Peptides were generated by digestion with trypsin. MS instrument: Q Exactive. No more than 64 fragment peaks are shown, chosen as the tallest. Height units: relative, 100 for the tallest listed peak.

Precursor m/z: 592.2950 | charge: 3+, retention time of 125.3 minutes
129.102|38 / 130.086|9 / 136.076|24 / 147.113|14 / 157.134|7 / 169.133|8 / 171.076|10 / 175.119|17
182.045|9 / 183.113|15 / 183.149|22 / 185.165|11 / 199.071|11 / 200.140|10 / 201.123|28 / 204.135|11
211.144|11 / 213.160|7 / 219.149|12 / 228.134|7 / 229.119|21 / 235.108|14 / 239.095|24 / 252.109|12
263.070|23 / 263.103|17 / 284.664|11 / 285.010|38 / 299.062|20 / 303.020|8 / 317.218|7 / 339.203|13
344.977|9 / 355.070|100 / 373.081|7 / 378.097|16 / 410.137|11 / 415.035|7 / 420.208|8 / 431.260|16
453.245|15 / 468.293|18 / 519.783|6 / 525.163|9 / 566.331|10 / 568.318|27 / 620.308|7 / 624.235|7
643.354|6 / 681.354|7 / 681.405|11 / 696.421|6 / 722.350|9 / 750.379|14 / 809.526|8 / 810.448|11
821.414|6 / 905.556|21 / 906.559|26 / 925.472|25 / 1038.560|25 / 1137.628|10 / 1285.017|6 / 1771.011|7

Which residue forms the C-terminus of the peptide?
Lysine [K].

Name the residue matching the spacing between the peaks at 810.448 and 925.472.
The residue matching the gap of 115.024 is aspartate (D), residue mass 115.027.

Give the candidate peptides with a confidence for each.
LDM[Oxidation]DFVLDEIHNLGK [very strong, 99%]

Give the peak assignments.
129.102 (y(1)-H2O), 130.086 (y(1)-NH3), 147.113 (y(1)), 201.123 (a(2)), 204.135 (y(2)), 229.119 (b(2)), 284.664 (y(5)^2+), 317.218 (y(3)), 378.097 (DM[Oxidation]D internal), 410.137 (M[Oxidation]DF internal), 431.260 (y(4)), 519.783 (y(9)^2+), 525.163 (DM[Oxidation]DF internal), 568.318 (y(5)), 681.405 (y(6)), 810.448 (y(7)), 925.472 (y(8)), 1038.560 (y(9)), 1137.628 (y(10))